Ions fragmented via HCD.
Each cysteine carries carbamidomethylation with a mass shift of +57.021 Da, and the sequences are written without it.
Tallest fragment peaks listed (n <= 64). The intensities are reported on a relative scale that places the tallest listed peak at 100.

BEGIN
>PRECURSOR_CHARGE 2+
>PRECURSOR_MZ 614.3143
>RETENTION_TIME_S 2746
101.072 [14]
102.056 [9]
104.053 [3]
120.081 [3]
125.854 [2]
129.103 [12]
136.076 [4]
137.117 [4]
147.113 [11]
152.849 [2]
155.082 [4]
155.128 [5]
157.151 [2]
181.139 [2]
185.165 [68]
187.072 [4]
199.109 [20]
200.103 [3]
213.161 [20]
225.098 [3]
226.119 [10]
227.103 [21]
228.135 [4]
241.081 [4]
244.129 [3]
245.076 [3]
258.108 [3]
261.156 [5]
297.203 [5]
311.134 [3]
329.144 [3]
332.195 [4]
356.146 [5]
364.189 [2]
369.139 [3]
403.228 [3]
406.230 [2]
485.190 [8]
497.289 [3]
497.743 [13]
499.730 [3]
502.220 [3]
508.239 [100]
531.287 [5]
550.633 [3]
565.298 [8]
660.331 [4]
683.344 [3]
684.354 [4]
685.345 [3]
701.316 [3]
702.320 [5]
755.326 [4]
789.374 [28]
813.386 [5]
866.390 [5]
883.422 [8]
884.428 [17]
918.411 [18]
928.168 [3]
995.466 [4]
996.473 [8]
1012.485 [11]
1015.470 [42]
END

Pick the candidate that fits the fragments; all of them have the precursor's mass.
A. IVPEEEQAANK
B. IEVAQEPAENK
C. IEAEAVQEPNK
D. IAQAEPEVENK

The answer is A.

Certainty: 0.99
Ion assignments: immonium Q (101.072), immonium E (102.056), y1-H2O (129.103), y1 (147.113), a2 (185.165), internal PE-CO (199.109), internal QA (200.103), b2 (213.161), internal PE (227.103), y2-NH3 (244.129), internal EQ (258.108), y2 (261.156), internal EQA-H2O (311.134), internal EQA (329.144), y3 (332.195), internal PEE (356.146), y4 (403.228), internal PEEE (485.190), y9-NH3++ (499.730), y9++ (508.239), y5 (531.287), y6 (660.331), y7 (789.374), y8 (918.411), y9 (1015.470)